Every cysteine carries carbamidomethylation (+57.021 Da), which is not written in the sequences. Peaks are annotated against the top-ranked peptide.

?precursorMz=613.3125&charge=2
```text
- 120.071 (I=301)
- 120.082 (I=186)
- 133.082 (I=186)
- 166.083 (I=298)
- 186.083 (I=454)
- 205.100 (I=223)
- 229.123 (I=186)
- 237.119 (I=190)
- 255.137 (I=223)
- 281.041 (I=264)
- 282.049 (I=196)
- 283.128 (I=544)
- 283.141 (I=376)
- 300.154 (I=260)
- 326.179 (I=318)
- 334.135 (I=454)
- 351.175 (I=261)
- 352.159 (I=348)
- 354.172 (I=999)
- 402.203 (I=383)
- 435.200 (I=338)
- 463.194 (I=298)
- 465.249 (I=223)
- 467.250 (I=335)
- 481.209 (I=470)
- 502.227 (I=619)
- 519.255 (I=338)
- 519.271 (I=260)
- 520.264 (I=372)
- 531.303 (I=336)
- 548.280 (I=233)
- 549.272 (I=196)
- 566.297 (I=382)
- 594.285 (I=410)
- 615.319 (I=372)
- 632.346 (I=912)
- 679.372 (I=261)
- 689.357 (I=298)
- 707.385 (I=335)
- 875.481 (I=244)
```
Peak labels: y1 166.083, y2 237.119, y5 519.255, y6 632.346, b3 334.135, b4 481.209, b5 594.285, b6 707.385, b8 875.481, y5-NH3 502.227, y6-NH3 615.319, b4-H2O 463.194, b6-H2O 689.357, a5 566.297, internal PAN 283.141, internal GFFI 465.249, F immonium 120.082
Plausible peptides:
1. EGFFILPANAF: 0.99
Formula: C61H84N12O15 | Explained intensity: 46% | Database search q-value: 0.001 | Protein match: dCTP deaminase (dcd, Q9ZKD0) | Protein positions: 77-87 | Precursor neutral mass: 1224.610 Da | Peptide ends: one end was not made by the enzyme | Order taken from the database: E1-F3, P7-A8

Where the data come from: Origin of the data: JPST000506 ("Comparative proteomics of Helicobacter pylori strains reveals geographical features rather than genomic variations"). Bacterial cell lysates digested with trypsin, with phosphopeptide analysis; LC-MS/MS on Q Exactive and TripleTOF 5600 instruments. Sample details: organism: Helicobacter pylori. Proteolytic enzyme: trypsin.